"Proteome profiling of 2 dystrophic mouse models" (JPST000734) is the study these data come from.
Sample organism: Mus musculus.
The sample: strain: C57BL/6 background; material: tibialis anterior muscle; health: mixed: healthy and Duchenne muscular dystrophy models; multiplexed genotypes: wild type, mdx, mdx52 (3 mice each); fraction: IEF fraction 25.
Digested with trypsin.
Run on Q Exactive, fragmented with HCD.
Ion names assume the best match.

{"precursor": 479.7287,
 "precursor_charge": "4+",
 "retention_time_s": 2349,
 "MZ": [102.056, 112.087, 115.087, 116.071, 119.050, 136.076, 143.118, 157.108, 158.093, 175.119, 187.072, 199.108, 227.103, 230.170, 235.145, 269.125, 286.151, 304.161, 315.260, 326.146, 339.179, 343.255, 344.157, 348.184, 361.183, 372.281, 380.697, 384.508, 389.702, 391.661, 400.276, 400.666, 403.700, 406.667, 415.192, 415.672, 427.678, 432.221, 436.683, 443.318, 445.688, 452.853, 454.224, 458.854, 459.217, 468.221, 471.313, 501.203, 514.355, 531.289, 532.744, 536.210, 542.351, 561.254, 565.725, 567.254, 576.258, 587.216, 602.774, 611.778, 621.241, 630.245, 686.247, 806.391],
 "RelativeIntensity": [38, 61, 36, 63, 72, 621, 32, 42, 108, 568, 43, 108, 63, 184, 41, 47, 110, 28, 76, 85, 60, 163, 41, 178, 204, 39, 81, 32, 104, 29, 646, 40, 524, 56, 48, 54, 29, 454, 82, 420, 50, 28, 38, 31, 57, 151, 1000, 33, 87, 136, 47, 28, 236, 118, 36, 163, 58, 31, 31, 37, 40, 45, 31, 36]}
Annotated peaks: y1 = 175.119, y2 = 304.161, y3 = 361.183, y4 = 432.221, y5 = 531.289, b1 = 343.255, b2 = 400.276, b3 = 471.313, b4 = 542.351, b6 = 806.391, y1-18 = 157.108, y1-17 = 158.093, y2-18 = 286.151, y3-17 = 344.157, y4-17 = 415.192, y11-18^2+ = 630.245, a1 = 315.260, a2 = 372.281, a3 = 443.318, a4 = 514.355, internal GE = 187.072, imm. E = 102.056, imm. R-17 = 112.087, imm. Y = 136.076, cleaved tag = 230.170
Likeliest peptide: (tmt)-LGAAPEEESAYVAGER plus a calcium ion in place of two protons (+37.947 Da), site not determined - very likely
From protein: NSFL1 cofactor p47 (Nsfl1c, Q9CZ44)
Species: Mus musculus
Precursor neutral mass: 1914.886 Da